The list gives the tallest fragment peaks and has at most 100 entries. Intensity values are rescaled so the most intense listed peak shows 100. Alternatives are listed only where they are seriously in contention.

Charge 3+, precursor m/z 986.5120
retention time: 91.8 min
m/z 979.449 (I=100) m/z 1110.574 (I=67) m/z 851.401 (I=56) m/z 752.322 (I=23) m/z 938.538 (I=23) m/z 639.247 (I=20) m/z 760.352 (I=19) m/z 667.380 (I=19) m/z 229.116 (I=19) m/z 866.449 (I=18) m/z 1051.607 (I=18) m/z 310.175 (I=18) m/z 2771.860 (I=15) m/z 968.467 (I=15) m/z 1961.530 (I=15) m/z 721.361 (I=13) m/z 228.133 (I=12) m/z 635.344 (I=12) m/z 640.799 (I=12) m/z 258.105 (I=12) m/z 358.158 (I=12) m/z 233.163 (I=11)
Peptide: (+57.02)-HDSQNLVQPGFDGLNNLITGLPFLYK
Confidence in the match: 25%
Other possibilities: H(+57.02)DSQNLVQPGFDGLNNLITGLPFLYK (10%)
Positional isomers that this scan does not fully resolve.
Measured neutral mass: 2956.514 Da
Ions assigned under the best match:
228.13 int NL
310.18 y2
639.25 b5
640.80 b11 2+
667.38 y5
752.32 b6
851.40 b7
938.54 y8
979.45 b8
1051.61 y9

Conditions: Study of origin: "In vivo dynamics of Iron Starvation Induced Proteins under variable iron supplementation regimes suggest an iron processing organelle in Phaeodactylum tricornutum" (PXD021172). This one is from Phaeodactylum tricornutum. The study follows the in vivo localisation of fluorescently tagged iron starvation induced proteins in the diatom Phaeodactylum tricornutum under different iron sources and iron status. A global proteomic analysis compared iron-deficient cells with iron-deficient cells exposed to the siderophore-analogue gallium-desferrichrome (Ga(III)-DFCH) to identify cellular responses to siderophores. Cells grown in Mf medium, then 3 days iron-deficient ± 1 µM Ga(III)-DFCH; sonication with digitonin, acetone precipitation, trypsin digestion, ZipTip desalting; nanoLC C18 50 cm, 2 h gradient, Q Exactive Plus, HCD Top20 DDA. Sample details: material: cells. Digestion protease: trypsin. What were the spectra measured on? Q Exactive Plus.